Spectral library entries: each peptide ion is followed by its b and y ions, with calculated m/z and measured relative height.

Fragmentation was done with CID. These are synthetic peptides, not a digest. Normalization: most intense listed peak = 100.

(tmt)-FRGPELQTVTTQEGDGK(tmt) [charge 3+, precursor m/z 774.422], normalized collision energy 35
944.984 = 100% "b15++"
858.960 = 94% "b13++"
433.297 = 77% "y2"
605.346 = 62% "y4"
629.361 = 50% "b9++"
679.885 = 46% "b10++"
734.388 = 45% "y5"
753.404 = 41% "y12++"
794.438 = 41% "b12++"
1064.542 = 26% "y8"
887.470 = 25% "b14++"
579.827 = 24% "b8++"
730.409 = 24% "b11++"
963.494 = 22% "y7"
548.324 = 14% "y3"
529.303 = 13% "b7++"
862.447 = 13% "y6"
408.732 = 12% "b5++"
1257.715 = 10% "b9"
376.276 = 7% "y1"
1358.763 = 7% "b10"
929.541 = 5% "b6"
973.495 = 5% "b16++"
533.340 = 4% "b2"
816.457 = 4% "b5"
1057.599 = 4% "b7"
1158.647 = 4% "b8"
1264.658 = 3% "y10"
1392.717 = 3% "y11"
1459.811 = 3% "b11"
1505.801 = 3% "y12"
377.239 = 2% "b1"
431.727 = 2% "y6++"
465.274 = 2% "b6++"
482.251 = 2% "y7++"
590.361 = 2% "b3"
632.833 = 2% "y10++"
687.414 = 2% "b4"
1163.611 = 2% "y9"
344.211 = 1% "b4++"
367.698 = 1% "y5++"
532.775 = 1% "y8++"
696.862 = 1% "y11++"
817.925 = 1% "y13++"
894.962 = 1% "y15++"

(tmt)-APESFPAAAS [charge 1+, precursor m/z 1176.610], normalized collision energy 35
761.403 = 100% "b5"
1071.567 = 91% "b9"
1000.530 = 68% "b8"
614.335 = 33% "b4"
876.410 = 32% "y9"
929.493 = 31% "b7"
527.303 = 25% "b3"
858.456 = 11% "b6"
416.214 = 7% "y5"
563.282 = 2% "y6"
398.260 = 1% "b2"

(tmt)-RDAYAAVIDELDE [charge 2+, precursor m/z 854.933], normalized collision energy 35
781.407 = 100% "b12++"
602.830 = 86% "b9++"
667.351 = 69% "b10++"
976.541 = 30% "b7"
723.893 = 29% "b11++"
806.436 = 20% "b5"
832.393 = 19% "y7"
877.473 = 19% "b6"
488.774 = 17% "b7++"
501.298 = 17% "b2"
439.240 = 15% "b6++"
545.316 = 12% "b8++"
1089.625 = 12% "b8"
733.325 = 11% "y6"
735.399 = 9% "b4"
1204.652 = 8% "b9"
1333.695 = 7% "b10"
572.335 = 6% "b3"
386.271 = 4% "b1"
505.214 = 3% "y4"
620.241 = 3% "y5"
376.171 = 2% "y3"
974.468 = 2% "y9"
1137.531 = 2% "y10"
1208.568 = 2% "y11"
263.087 = 1% "y2"
903.431 = 1% "y8"

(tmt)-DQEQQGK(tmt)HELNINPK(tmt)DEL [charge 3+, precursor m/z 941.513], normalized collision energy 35
883.465 = 100% "b11++"
769.902 = 88% "b9++"
830.482 = 79% "y5"
997.029 = 76% "b13++"
705.380 = 62% "b8++"
826.444 = 47% "b10++"
1171.652 = 35% "y8"
1284.736 = 32% "y9"
345.197 = 29% "b1"
636.851 = 26% "b7++"
983.062 = 26% "y13++"
858.415 = 18% "b5"
1239.671 = 18% "y17++"
602.298 = 15% "b3"
1413.779 = 15% "y10"
415.745 = 12% "y5++"
730.357 = 12% "b4"
915.437 = 12% "b6"
1057.609 = 12% "y7"
1111.121 = 12% "y15++"
1175.642 = 12% "y16++"
1047.091 = 9% "y14++"
1550.838 = 9% "y11"
473.256 = 6% "b2"
642.872 = 6% "y9++"
733.429 = 6% "y4"
944.525 = 6% "y6"
1272.695 = 6% "b7"
1538.796 = 6% "b9"
376.171 = 3% "y3"
472.766 = 3% "y6++"
707.393 = 3% "y10++"
775.922 = 3% "y11++"
1045.555 = 3% "b14++"

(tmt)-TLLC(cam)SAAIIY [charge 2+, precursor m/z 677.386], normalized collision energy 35
1059.607 = 100% "b8"
295.165 = 40% "y2"
946.523 = 35% "b7"
479.286 = 10% "y4"
550.324 = 10% "y5"
557.386 = 10% "b3"
875.486 = 10% "b6"
408.249 = 5% "y3"

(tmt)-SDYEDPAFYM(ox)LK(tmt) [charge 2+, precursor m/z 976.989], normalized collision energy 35
839.362 = 100% "b5"
1114.617 = 46% "y7"
432.229 = 14% "b2"
724.335 = 9% "b4"
946.527 = 9% "y5"
936.415 = 6% "b6"
1154.520 = 6% "b8"
376.276 = 3% "y1"
489.360 = 3% "y2"
799.459 = 3% "y4"
1007.452 = 3% "b7"
1229.644 = 3% "y8"
1317.584 = 3% "b9"
1521.750 = 3% "y10"

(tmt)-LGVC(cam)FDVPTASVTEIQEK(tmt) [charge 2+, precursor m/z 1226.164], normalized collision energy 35
921.470 = 100% "b6"
1431.789 = 85% "y11"
1020.539 = 59% "b7"
1530.858 = 54% "y12"
1162.652 = 12% "y8"
976.551 = 10% "y6"
633.377 = 9% "y3"
746.461 = 9% "y4"
1645.885 = 8% "y13"
1818.951 = 8% "b15"
1289.676 = 7% "b10"
1705.867 = 7% "b14"
499.344 = 6% "b3"
806.443 = 6% "b5"
1952.984 = 6% "y15"
376.276 = 5% "y1"
659.375 = 5% "b4"
1792.953 = 5% "y14"
505.318 = 4% "y2"
875.504 = 4% "y5"
1075.620 = 4% "y7"
1376.708 = 4% "b11"
1475.777 = 4% "b12"
1947.010 = 4% "b16"
823.446 = 3% "y13++"
1334.736 = 3% "y10"
1576.824 = 3% "b13"
400.276 = 2% "b2"
1233.689 = 2% "y9"
1055.040 = 1% "y17++"
1117.591 = 1% "b8"

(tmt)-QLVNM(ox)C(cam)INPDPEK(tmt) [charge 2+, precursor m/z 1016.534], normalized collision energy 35
602.371 = 100% "y3"
1430.697 = 43% "b10"
376.276 = 13% "y1"
814.451 = 13% "y5"
1218.617 = 13% "b8"
928.494 = 9% "y6"
1104.574 = 6% "b7"
471.313 = 5% "b2"
570.381 = 5% "b3"
684.424 = 4% "b4"
1041.578 = 4% "y7"
358.229 = 3% "b1"
505.318 = 3% "y2"
601.308 = 3% "y8++"
717.398 = 3% "y4"
991.490 = 3% "b6"
1201.608 = 3% "y8"
1462.687 = 3% "y10"
1656.792 = 3% "b12"
1348.644 = 1% "y9"
1674.839 = 1% "y12"

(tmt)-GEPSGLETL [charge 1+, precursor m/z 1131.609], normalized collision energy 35
899.467 = 100% "b7"
1000.515 = 48% "b8"
770.425 = 47% "b6"
416.234 = 41% "b2"
657.341 = 28% "b5"
716.383 = 26% "y7"
600.319 = 12% "b4"
513.287 = 4% "b3"
845.425 = 1% "y8"